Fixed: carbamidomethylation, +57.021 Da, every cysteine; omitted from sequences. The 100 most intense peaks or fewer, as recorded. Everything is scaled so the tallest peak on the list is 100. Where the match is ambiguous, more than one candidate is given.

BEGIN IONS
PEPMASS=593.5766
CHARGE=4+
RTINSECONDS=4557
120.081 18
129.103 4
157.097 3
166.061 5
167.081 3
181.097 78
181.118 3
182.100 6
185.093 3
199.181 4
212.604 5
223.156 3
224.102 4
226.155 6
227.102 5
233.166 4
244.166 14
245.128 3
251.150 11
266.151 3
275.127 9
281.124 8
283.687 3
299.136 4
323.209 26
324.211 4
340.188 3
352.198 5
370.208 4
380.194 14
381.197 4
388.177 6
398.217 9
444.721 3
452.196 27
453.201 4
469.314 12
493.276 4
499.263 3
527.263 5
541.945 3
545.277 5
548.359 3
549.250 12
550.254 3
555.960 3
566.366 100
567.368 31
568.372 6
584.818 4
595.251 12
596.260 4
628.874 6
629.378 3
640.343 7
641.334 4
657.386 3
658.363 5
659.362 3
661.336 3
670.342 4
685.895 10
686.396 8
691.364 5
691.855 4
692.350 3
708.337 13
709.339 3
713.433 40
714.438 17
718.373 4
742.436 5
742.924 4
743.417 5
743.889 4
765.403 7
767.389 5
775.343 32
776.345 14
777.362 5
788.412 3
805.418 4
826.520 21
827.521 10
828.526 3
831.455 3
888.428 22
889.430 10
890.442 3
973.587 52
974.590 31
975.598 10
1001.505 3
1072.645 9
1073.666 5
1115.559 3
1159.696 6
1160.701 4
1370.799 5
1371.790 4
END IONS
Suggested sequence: none found

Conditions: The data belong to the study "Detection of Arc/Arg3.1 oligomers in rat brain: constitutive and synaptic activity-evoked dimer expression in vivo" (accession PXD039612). Organism of origin: Rattus norvegicus. The study asks whether Arc/Arg3.1 forms oligomers in mammalian brain, using in situ crosslinking, Arc immunoprecipitation and SDS-PAGE. Gel bands matching Arc monomer, dimer or oligomer sizes were excised and analysed by LC-MS/MS to confirm Arc in them. Dentate gyrus tissue after LTP induction in rats was compared with contralateral control tissue by immunoblotting. Enzyme: trypsin. The mass spectrometer used was Orbitrap Exploris 480, with HCD as the fragmentation method.